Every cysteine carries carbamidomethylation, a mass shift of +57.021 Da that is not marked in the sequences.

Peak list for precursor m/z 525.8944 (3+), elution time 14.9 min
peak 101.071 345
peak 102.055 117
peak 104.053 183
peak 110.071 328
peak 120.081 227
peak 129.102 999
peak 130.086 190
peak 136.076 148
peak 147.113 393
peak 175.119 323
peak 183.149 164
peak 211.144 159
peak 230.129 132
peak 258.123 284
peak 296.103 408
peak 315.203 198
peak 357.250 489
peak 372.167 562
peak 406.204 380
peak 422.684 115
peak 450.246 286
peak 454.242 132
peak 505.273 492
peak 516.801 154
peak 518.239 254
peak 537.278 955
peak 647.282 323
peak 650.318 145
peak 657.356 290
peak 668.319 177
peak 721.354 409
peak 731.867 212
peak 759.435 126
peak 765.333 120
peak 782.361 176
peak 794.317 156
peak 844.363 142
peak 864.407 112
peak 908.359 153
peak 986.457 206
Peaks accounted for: 175.119 y1; 450.246 y3; 537.278 y4; 668.319 y5; 782.361 y6; 518.239 b4; 647.282 b5; 794.317 b6; 908.359 b7; 765.333 y6-17; 454.242 b4-64; 844.363 b7-64; 101.071 immonium Q; 102.055 immonium E; 104.053 immonium M; 120.081 immonium F
ID: RM(ox)VDEM(ox)NMSFQR (99%)
Modified residues: oxidation on M2 and oxidation on M6
Precursor mass error: -1.6 ppm
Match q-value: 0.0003
Taxon: Mus musculus

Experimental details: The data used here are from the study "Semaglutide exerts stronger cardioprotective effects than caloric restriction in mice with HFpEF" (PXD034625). Material from Mus musculus was analysed. Experimental condition: material: blood plasma. Digestion protease: trypsin. These are HCD spectra.